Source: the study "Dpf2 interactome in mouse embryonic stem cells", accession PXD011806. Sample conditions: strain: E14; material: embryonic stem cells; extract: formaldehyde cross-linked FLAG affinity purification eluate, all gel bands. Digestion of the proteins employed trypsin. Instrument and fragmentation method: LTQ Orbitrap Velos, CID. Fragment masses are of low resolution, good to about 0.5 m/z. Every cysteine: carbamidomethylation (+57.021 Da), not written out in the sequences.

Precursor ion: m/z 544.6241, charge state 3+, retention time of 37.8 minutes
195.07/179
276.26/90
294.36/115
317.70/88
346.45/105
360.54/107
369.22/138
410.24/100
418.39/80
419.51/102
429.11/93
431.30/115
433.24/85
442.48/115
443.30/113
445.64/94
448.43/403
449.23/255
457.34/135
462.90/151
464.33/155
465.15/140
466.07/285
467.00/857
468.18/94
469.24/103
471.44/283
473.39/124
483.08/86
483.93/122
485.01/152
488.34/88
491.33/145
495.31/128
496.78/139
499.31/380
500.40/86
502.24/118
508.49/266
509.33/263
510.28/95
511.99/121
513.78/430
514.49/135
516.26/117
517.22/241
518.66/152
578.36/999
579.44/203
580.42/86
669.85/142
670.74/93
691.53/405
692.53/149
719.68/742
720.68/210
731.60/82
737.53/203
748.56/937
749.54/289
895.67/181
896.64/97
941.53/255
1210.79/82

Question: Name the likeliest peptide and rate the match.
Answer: GHVKLSDFGLCTGLK
Certainty: 0.99

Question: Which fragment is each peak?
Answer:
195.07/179 b2
276.26/90 b3-H2O
294.36/115 b3
317.70/88 n/a
346.45/105 y6++ or b10-H2O+++
360.54/107 b7-H2O++
369.22/138 b7++
410.24/100 n/a
418.39/80 y4
419.51/102 n/a
429.11/93 n/a
431.30/115 n/a
433.24/85 n/a
442.48/115 n/a
443.30/113 n/a
445.64/94 n/a
448.43/403 y8++
449.23/255 n/a
457.34/135 n/a
462.90/151 n/a
464.33/155 n/a
465.15/140 n/a
466.07/285 n/a
467.00/857 n/a
468.18/94 n/a
469.24/103 n/a
471.44/283 b9++
473.39/124 n/a
483.08/86 n/a
483.93/122 n/a
485.01/152 n/a
488.34/88 n/a
491.33/145 n/a
495.31/128 n/a
496.78/139 n/a
499.31/380 n/a
500.40/86 n/a
502.24/118 n/a
508.49/266 n/a
509.33/263 n/a
510.28/95 n/a
511.99/121 n/a
513.78/430 n/a
514.49/135 n/a
516.26/117 n/a
517.22/241 n/a
518.66/152 n/a
578.36/999 y5
579.44/203 y5 M+1
580.42/86 n/a
669.85/142 y12++
670.74/93 n/a
691.53/405 y6
692.53/149 y6 M+1
719.68/742 y13++
720.68/210 n/a
731.60/82 n/a
737.53/203 b7
748.56/937 y7
749.54/289 y7 M+1
895.67/181 y8
896.64/97 y8 M+1
941.53/255 b9
1210.79/82 y11

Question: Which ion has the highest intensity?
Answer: The peak at m/z 578.36 is y5: the last 5 residues (CTGLK), charge 1+.